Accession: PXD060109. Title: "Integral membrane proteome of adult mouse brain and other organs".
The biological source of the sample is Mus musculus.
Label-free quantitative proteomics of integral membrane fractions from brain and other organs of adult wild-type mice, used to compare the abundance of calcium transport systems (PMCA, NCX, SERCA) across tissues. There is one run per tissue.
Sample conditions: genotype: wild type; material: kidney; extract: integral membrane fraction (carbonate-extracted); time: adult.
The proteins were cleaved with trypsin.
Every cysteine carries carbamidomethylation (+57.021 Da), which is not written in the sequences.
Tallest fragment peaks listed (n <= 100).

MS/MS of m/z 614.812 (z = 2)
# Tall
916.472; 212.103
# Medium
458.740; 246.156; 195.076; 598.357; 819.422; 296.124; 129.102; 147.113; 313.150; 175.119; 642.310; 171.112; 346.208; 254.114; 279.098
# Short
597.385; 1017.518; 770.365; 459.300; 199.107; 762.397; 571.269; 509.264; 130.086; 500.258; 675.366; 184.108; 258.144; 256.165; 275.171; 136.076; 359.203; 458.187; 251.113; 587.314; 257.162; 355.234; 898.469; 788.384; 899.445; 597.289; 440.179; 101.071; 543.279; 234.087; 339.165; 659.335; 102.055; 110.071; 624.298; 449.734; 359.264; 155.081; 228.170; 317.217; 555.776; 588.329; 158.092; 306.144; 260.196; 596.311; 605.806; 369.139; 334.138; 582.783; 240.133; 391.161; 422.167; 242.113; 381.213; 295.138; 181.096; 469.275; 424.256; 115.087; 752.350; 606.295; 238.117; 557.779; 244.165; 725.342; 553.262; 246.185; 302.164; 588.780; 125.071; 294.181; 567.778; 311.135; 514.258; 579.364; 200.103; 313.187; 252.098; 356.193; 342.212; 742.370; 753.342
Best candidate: NPTPGSSELAQK
Reliability: secure
Other candidates: none
Modified residues: none
Theoretical neutral mass: 1227.6095 Da
Bond coverage: 9 of 11
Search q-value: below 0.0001
From protein: Arylacetamide deacetylase (Aadac, Q99PG0)
Species: Mus musculus
Order taken from the database: N1-P2, E8-L9
Marked peaks: 147.113 y1 +K, 275.171 y2 +Q, 346.208 y3 +A, 588.329 y5 +EL, 675.366 y6 +S, 762.397 y7 +S, 819.422 y8 +G, 916.472 y9 +P, 458.740 y9^2, 1017.518 y10 +T, 509.264 y10^2, 212.103 b2 +NP, 313.150 b3 +T, 129.102 y1-H2O, 130.086 y1-NH3, 257.162 y2-H2O, 258.144 y2-NH3, 898.469 y9-H2O, 899.445 y9-NH3, 449.734 y9-H2O^2, 500.258 y10-H2O^2, 195.076 b2-NH3, 295.138 b3-H2O, 296.124 b3-NH3, 184.108 a2, 605.806 p-H2O^2, 606.295 p-NH3^2, 155.081 int PG, 171.112 int PT-CO, 181.096 int PT-H2O, 199.107 int PT, 200.103 int AQ, 242.113 int PGS, 313.187 int LAQ, 458.187 int PGSSE, 571.269 int PGSSEL, 101.071 imm(Q), 102.055 imm(E)